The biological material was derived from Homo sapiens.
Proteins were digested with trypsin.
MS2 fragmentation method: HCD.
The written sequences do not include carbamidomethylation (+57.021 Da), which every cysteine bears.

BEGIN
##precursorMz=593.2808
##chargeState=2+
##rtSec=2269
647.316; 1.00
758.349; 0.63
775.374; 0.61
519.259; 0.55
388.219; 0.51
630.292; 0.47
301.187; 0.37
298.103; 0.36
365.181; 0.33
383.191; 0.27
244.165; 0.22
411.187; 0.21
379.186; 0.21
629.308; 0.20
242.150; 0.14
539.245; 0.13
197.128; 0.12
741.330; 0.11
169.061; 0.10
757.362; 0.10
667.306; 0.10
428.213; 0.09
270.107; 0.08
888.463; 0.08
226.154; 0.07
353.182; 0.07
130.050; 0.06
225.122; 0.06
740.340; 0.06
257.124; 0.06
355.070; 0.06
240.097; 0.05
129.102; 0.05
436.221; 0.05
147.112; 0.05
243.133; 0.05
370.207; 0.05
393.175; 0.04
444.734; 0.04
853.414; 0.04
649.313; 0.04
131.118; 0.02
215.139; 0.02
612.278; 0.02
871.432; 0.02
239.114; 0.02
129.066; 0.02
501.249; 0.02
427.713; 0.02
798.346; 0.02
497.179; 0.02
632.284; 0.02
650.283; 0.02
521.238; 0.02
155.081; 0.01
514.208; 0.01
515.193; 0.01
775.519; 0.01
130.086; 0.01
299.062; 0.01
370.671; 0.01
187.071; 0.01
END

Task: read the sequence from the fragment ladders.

The precursor at m/z 593.2808, charge 2+, has a neutral mass of 1184.547 Da.

y series (read from the C-terminus; start 19.018, water plus a proton):
y1 147.112: +128.094 = K
y2 244.165: +97.053 = P
y3 301.187: +57.022 = G
y4 388.219: +87.032 = S
y5 519.259: +131.040 = M
y6 647.316: +128.057 = Q
y7 775.374: +128.058 = Q
y8 888.463: +113.089 = L/I
Interval from the last y ion to the full peptide (MH+): 297.09 = maybe C(+57.02) + H; order not shown

The b ions, taken from the N-terminus, build up from a proton (1.007):
b(n) 169.061: +168.054 = a gap of unknown composition
b(n) 298.103: +129.042 = E
b(n) 411.187: +113.084 = L/I
b(n) 539.245: +128.058 = Q
b(n) 667.306: +128.061 = Q
b(n) 798.346: +131.040 = M

Putting the steps together: [168.054]ELQQMSGPK. This is not a full sequence. Leu and Ile weigh the same, so both are written L.

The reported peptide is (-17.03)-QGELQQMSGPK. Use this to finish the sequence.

168.054 Da is (-17.03)-QG, whose residues add up to 168.053.
Total: 1184.550 Da calculated, 1184.547 Da from the precursor.

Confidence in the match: almost certain
Fragment matches: 129.102: y1-H2O | 130.086: y1-NH3 | 147.112: y1 | 155.081: internal-GP | 169.061: b2 | 187.071: internal-GE | 215.139: internal-EL-CO | 225.122: internal-EL-H2O | 226.154: y2-H2O | 242.150: internal-LQ | 243.133: internal-EL | 244.165: y2 | 257.124: internal-QQ | 270.107: a3 | 298.103: b3 | 301.187: y3 | 370.207: y4-H2O | 379.186: y7-H2O^2+ | 383.191: a4 | 388.219: y4 | 393.175: b4-H2O | 411.187: b4 | 428.213: internal-GELQ | 436.221: y8-NH3^2+ | 444.734: y8^2+ | 501.249: y5-H2O | 519.259: y5 | 521.238: b5-H2O | 539.245: b5 | 629.308: y6-H2O | 630.292: y6-NH3 | 647.316: y6 | 650.283: b6-NH3 | 667.306: b6 | 757.362: y7-H2O | 758.349: y7-NH3 | 775.374: y7 | 798.346: b7 | 871.432: y8-NH3 | 888.463: y8